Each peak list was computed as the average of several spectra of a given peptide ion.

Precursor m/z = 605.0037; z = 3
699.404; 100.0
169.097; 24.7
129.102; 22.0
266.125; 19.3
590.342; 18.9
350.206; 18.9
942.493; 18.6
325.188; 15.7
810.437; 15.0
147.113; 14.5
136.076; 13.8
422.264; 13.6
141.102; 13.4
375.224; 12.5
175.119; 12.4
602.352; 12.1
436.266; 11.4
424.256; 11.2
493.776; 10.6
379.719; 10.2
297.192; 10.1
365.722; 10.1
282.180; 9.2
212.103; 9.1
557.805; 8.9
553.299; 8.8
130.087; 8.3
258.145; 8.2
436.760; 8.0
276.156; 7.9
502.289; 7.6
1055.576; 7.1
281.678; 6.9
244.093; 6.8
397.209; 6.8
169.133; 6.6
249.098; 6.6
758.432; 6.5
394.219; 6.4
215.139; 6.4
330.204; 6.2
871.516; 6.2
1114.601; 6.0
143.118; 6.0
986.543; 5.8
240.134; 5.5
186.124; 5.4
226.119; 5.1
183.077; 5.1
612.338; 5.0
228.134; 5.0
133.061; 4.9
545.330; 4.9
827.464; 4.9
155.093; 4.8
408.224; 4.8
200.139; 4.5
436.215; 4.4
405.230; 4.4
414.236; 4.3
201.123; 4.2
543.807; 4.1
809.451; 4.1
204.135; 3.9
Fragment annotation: 147.113 y1 +K, 276.156 y2 +E, 375.224 y3 +V, 545.330 y5 +GI, 602.352 y6 +G, 699.404 y7 +P, 350.206 y7^2+, 827.464 y8 +Q, 414.236 y8^2+, 942.493 y9 +N[Deamidated], 1055.576 y10 +L, 612.338 y12^2+ +PA, 266.125 b2 +HQ, 394.219 b3 +K, 590.342 b5 +PV, 758.432 b7 +PA, 379.719 b7^2+, 871.516 b8 +L, 436.266 b8^2+, 986.543 b9 +N[Deamidated], 493.776 b9^2+, 1114.601 b10 +Q, 557.805 b10^2+, 129.102 y1-H2O, 130.087 y1-NH3, 258.145 y2-H2O, 809.451 y8-H2O, 810.437 y8-NH3, 405.230 y8-H2O^2+, 249.098 b2-NH3, 141.102 internal-PA-CO, 169.097 internal-PA, 212.103 internal-PGG, 226.119 internal-QP, 228.134 internal-GGI, 244.093 internal-N[Deamidated]Q, 282.180 internal-PAL, 325.188 internal-PGGI, 397.209 internal-PALN[Deamidated], 424.256 internal-PGGIV, 553.299 internal-PGGIVE, 436.760 b8^2+ isotope
First choice: HQKPVPALN[Deamidated]QPGGIVEK 0.99
Mods: deamidation on N9; Elemental formula: C81H133N23O24; Matched intensity: 77%; Protein's organism: Escherichia coli

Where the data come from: The sample was prepared from Escherichia coli. Fragment ions were generated by HCD.